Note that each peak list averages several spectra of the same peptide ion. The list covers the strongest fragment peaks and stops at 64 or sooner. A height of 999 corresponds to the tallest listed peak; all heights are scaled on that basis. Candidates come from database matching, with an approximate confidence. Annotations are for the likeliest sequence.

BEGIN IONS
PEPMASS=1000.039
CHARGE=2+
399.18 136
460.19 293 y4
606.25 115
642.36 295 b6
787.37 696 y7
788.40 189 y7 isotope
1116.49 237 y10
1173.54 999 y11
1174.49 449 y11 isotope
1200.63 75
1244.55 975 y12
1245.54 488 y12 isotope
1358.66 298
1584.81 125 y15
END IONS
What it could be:
1. STILNLLAGDLTPTEGEVR: 90%
Mods: none; Calculated monoisotopic mass: 1998.0633 Da; Share of listed intensity explained: 88%; Bonds covered: 7 of 18; Residues whose order the peaks leave open: S1-L4, N5-L6, D10-T12, P13-E15, G16-R19

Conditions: Sample origin: Zea mays. Fragmentation was done with HCD. Fragment masses are of low resolution, good to about 0.5 m/z.